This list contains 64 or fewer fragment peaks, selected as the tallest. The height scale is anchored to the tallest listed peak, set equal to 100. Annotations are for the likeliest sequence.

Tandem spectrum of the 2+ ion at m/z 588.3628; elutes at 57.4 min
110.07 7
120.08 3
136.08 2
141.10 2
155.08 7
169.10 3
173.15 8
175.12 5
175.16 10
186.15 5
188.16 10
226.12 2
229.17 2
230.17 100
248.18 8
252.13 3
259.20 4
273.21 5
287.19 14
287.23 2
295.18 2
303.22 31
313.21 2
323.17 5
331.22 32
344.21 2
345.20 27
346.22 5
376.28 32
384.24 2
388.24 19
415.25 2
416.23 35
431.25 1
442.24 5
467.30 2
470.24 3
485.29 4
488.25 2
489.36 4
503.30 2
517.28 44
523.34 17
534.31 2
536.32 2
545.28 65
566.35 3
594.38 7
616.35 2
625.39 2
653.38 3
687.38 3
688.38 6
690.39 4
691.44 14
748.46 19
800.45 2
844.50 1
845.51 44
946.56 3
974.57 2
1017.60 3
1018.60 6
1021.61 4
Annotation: 230.17 is whole tag, 845.51 is y6, 331.22 is b1, 376.28 is y1, 303.22 is a1, 748.46 is y5, 523.34 is y2, 691.44 is y4, 594.38 is y3, 346.22 is y4++, 323.17 is internal PGPA, 485.29 is b3, 470.24 is internal PGPAF, 120.08 is Imm-F, 252.13 is internal PGP, 653.38 is b5, 226.12 is internal GPA, 800.45 is b6, 625.39 is a5
ID: (+229.16)-TPGPAFK(+229.16)
Confidence: 99%
Alternatives: n/a
Mods: a TMT 6/10/11-plex tag on the N-terminus and a TMT 6/10/11-plex tag on K7 | Formula: C50[13C]8H92N10[15N]2O13 | Precursor mass error: -0.5 ppm | Cleavages seen: 6 of 6 | Observed mass: 1174.711 Da

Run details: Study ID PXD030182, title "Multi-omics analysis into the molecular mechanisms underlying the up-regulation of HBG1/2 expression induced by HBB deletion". Source species: Homo sapiens. Protein digestion was performed with trypsin. Instrument: LTQ Orbitrap, HCD.